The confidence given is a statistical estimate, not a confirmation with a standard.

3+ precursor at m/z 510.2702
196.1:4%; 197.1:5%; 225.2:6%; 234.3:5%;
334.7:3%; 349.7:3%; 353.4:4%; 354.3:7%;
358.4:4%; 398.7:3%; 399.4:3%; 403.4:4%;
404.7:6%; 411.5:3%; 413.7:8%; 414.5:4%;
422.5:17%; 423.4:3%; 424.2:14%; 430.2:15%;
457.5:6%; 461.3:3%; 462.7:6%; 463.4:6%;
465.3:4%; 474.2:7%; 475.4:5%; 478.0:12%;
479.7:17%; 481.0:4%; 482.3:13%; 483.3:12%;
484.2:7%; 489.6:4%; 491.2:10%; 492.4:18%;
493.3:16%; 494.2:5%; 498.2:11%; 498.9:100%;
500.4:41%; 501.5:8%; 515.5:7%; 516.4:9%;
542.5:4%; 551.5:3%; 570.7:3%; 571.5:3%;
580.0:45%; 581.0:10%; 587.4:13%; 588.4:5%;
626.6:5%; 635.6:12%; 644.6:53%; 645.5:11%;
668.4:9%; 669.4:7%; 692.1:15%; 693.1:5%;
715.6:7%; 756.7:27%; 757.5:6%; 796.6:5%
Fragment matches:
403.4  y3
516.4  y4
587.4  y5
715.6  y6
358.4  y6^2
422.5  y7^2
515.5  y8^2
580.0  y9^2
644.6  y10^2
430.2  y10^3
500.4  b4
482.3  b4-H2O
668.4  b5-H2O
692.1  b11^2 or y11-H2O^2
501.5  b4 13C
588.4  y5 13C
Sequence: QLEEE(cam)QQALQKK
How sure: 85%
Modifications: carbamidomethylation on E5
From protein: Tropomyosin beta chain (TPM2, P07951)
Residues: 38-49
Species: Homo sapiens
Neutral mass: 1527.789 Da
Order taken from the database: Q1-L2, Q10-K12

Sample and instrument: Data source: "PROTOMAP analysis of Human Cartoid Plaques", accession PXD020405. The sample was taken from Homo sapiens. The study compares the proteome of ruptured (ulcerated) regions of human carotid atherosclerotic plaques with stable plaque tissue from the same specimens, using the PROTOMAP approach. Experimental condition: material: carotid atherosclerotic plaque tissue; clinical group: carotid atherosclerosis; method: SDS-PAGE in-gel tryptic digest, label-free LC-MS/MS; fraction: gel band 14. The proteins were cleaved with trypsin. Peptide fragmentation: CID. Expect fragment mass errors of up to 0.5 m/z.